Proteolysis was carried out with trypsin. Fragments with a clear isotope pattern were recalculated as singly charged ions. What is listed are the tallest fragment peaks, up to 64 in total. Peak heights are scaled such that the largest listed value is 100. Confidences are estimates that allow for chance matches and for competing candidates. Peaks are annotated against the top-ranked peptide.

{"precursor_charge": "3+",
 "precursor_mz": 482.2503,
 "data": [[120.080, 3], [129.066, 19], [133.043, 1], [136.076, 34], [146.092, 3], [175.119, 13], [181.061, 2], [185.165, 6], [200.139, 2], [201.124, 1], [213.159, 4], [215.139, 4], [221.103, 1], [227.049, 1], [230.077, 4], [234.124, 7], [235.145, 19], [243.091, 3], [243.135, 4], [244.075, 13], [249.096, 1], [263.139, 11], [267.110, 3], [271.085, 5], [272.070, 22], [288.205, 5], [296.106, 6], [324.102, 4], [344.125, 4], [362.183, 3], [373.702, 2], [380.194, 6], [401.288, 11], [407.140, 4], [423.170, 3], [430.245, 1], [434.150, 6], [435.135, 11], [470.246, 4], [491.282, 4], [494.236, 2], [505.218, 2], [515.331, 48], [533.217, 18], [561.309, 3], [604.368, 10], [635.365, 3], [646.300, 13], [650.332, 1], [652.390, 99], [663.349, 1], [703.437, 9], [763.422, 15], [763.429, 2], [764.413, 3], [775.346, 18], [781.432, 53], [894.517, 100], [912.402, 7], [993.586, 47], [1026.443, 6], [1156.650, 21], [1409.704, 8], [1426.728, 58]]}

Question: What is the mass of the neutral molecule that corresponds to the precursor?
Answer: It comes to 1443.729 Da, via (m/z − 1.00728) × 3.

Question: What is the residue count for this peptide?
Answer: Length: 11 residues.

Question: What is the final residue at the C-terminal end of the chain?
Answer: That is arginine (R).

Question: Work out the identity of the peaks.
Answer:
y1 +R	175.12
y2 +L	288.21
y3 +L	401.29
y4 +N	515.33
y5 +H	652.39
y6 +E	781.43
y7 +L	894.52
y8 +V	993.59
y9 +Y	1156.65
y5-NH3	635.37
y6-H2O	763.42
y6-NH3	764.41
y10-NH3 2+	650.33
b2-H2O	271.09
b2-NH3	272.07
b3-H2O	434.15
b3-NH3	435.14
b4-H2O	533.22
b5-H2O	646.30
b6-H2O	775.35
b7-H2O	912.40
b8-H2O	1026.44
internal VL-CO	185.17
internal VL	213.16
internal LE-CO	215.14
internal YV-CO	235.15
internal LE	243.14
internal EH-H2O	249.10
internal YV	263.14
internal EH	267.11
internal C(cam)Y-CO	296.11
internal C(cam)Y	324.10
internal LEH-H2O	362.18
internal LEH	380.19
internal C(cam)YV	423.17
internal LEHN	494.24
immonium C(cam)	133.04
immonium Y	136.08

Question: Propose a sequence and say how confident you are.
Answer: {"QC(cam)YVLEHNLLR": "99%"}